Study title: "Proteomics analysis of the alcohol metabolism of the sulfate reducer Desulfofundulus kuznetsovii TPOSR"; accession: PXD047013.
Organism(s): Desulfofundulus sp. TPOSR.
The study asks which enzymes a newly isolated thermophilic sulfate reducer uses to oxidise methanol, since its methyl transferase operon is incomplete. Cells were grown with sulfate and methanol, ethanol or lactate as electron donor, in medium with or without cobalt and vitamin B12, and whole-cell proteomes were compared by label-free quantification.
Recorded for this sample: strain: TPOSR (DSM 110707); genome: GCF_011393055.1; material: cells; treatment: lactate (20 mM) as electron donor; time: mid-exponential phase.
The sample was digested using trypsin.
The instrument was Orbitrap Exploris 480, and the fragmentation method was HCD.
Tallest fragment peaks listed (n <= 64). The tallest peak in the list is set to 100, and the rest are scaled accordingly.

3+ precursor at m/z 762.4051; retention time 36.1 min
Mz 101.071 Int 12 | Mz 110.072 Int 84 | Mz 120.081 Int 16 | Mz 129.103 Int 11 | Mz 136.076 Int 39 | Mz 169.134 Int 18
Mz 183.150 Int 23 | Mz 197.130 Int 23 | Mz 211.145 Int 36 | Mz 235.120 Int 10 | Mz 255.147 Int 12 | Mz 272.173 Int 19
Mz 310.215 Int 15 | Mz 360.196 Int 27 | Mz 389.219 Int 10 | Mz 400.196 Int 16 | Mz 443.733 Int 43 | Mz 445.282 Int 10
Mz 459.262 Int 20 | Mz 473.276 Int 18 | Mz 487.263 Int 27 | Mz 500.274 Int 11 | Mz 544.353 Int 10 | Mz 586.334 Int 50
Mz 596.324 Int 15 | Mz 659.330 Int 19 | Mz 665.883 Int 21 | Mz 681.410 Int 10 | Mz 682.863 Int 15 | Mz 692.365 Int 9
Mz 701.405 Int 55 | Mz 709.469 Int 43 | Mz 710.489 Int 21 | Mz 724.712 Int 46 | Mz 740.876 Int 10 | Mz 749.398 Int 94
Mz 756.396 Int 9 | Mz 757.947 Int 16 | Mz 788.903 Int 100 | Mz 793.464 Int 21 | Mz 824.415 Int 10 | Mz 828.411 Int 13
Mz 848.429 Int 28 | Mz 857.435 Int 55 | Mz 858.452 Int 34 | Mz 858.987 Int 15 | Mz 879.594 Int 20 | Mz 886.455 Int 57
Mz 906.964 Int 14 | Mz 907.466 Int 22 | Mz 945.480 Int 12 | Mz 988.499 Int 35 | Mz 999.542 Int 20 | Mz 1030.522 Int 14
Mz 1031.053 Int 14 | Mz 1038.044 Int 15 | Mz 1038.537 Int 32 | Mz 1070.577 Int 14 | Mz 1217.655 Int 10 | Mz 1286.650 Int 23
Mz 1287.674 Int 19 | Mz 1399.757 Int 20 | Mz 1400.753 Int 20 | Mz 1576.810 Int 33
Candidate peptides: {"LPVYVHPDFFALHYVSQPR": "confident, 99%"}
Calculated mass: 2284.1793 Da | Backbone bonds with an ion: 15 of 18 | Source protein: 7,8-dihydropterin-6-yl-methyl-4-(Beta-D-ribofuranosyl)aminobenzene 5'-phosphate synthase (SAMN02745219_02672, A0A1M6JQZ3) | Neutral mass: 2284.193 Da
Peak annotations: y2 272.17 | y4 487.26 | y5 586.33 | y6 749.40 | y7 886.46 | y7²⁺ 443.73 | y8 999.54 | y8²⁺ 500.27 | y9 1070.58 | y10 1217.66 | y11²⁺ 682.86 | y13 1576.81 | y13²⁺ 788.90 | y14²⁺ 857.44 | y15²⁺ 906.96 | y16²⁺ 988.50 | y16³⁺ 659.33 | y17²⁺ 1038.04 | y18³⁺ 724.71 | b2 211.15 | b3 310.22 | b4 473.28 | b11 1286.65 | b12 1399.76 | y2-NH3 255.15 | y14-H2O²⁺ 848.43 | a2 183.15 | a4 445.28 | prec-H2O³⁺ 756.40 | internal-PV-CO 169.13 | internal-PV 197.13 | internal-HP 235.12 | internal-PVY 360.20 | internal-PVYV 459.26 | internal-PVYVH 596.32 | immonium Q 101.07 | immonium H 110.07 | immonium F 120.08 | immonium Y 136.08 | y15²⁺ isotope 907.47 | y17²⁺ isotope 1038.54 | b12 isotope 1400.75